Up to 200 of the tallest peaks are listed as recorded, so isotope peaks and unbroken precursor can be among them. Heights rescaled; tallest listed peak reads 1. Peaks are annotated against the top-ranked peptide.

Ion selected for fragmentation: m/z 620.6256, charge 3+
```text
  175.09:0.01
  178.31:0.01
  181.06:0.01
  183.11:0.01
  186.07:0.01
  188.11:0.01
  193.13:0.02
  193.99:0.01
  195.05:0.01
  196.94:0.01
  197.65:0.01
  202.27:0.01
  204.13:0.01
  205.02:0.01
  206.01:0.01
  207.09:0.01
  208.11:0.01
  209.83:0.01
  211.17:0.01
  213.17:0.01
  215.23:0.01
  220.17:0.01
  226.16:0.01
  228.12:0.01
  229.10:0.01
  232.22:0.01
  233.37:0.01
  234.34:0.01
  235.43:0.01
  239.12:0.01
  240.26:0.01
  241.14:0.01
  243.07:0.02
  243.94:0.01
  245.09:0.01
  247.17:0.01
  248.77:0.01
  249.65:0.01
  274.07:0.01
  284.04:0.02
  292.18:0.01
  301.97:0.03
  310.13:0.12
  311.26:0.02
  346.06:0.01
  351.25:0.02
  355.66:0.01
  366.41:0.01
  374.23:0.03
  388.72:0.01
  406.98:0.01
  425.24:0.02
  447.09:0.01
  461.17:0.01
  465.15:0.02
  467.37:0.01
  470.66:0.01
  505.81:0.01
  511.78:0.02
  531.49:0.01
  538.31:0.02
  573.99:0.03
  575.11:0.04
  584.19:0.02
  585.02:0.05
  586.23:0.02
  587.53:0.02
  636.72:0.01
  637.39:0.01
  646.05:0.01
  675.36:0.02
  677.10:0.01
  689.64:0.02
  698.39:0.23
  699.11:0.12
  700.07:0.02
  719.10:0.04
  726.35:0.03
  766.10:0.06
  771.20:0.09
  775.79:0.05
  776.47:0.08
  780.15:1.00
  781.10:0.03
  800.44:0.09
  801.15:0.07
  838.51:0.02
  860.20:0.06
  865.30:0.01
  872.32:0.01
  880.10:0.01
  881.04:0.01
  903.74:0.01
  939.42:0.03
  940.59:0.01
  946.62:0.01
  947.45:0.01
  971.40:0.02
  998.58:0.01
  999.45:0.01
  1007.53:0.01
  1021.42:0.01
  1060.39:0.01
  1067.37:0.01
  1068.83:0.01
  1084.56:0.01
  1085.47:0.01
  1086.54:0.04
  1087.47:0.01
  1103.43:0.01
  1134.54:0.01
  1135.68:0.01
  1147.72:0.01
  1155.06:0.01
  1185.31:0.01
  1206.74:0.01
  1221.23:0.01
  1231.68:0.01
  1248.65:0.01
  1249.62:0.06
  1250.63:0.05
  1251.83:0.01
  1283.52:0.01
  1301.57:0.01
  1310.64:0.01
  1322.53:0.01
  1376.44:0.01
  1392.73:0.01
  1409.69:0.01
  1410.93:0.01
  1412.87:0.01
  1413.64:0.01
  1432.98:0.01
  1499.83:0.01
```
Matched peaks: 310.13 = y2 | 425.24 = y3 | 538.31 = y4 | 776.47 = y6 | 698.39 = y12²⁺ | 780.15 = y13²⁺ | 860.20 = y14²⁺ | 301.97 = b2 | 465.15 = b3 | 800.44 = b6 | 775.79 = b13²⁺ | 284.04 = b2-H2O | 771.20 = y13-H2O²⁺ or y13-NH3²⁺
Proposed peptide: (ac)-VC(cam)YFTSNGITHIDYK (prob. 85%)
Formula: C84H122N20O26S; Calculated monoisotopic mass: 1858.8560 Da; Matched intensity: 56%; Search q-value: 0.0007; Precursor neutral mass: 1858.855 Da

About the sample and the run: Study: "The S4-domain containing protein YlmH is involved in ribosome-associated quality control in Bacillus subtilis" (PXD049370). The sample comes from Bacillus subtilis subsp. subtilis str. 168. Recorded for this sample: strain: 168; material: cells; medium: LB; extract: anti-FLAG affinity pull-down, in-gel tryptic digest. The protein sample was treated with trypsin for digestion. The measurements were made on Q Exactive Plus. Fragment masses are of low resolution, good to about 0.5 m/z.